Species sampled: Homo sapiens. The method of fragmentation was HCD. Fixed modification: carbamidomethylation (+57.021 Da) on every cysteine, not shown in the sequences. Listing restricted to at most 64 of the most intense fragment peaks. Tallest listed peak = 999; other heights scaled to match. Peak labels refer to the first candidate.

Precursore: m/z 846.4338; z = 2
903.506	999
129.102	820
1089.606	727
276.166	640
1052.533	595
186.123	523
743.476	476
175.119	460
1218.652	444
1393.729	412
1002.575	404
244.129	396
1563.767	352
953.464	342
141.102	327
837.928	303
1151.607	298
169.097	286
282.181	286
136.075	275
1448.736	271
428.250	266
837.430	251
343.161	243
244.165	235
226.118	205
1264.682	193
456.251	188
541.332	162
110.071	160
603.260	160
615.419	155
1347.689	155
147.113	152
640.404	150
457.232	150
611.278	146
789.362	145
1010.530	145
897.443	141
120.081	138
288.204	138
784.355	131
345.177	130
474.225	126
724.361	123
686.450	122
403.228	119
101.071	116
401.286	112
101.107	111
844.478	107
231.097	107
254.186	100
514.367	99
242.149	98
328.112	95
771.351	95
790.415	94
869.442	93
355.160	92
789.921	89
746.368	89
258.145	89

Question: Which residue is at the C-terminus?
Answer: Arginine (R).

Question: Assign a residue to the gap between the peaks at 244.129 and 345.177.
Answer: Observed difference: 101.048. Matching residue: threonine (T). Residue mass: 101.048.

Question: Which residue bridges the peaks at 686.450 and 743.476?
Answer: The gap comes to 57.026. The residue that fits is glycine (G), residue mass 57.021.

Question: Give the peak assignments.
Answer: y(1) 175.119 | y(2) 288.204 | y(3) 401.286 | y(4) 514.367 | y(5) 615.419 | y(6) 686.450 | y(7) 743.476 | y(8) 903.506 | y(9) 1002.575 | y(10) 1089.606 | y(11) 1218.652 | y(12) 1347.689 | y(13) 1448.736 | y(14) 1563.767 | b(2) 244.129 | b(3) 345.177 | b(5) 603.260 | b(7) 789.362 | b(2)-H2O 226.118 | b(7)-H2O 771.351 | a(1) 101.107 | p-H2O++ 837.430 | p-NH3++ 837.928 | int(TE) 231.097

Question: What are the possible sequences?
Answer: KDTEESVCGATLLLR
Confidence: secure
Other contenders: none in contention

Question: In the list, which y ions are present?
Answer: y1, y2, y3, y4, y5, y6, y7, y8, y9, y10, y11, y12, y13 and y14.

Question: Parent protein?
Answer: Zinc finger ZZ-type and EF-hand domain-containing protein 1 (ZZEF1, O43149), residues 721 to 735.

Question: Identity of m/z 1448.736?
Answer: Assignment for m/z 1448.736: y(13), i.e. the last 13 residues (TEESVCGATLLLR), charge 1+.

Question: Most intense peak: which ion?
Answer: For m/z 903.506, the assignment is y(8): the last 8 residues (CGATLLLR), charge 1+.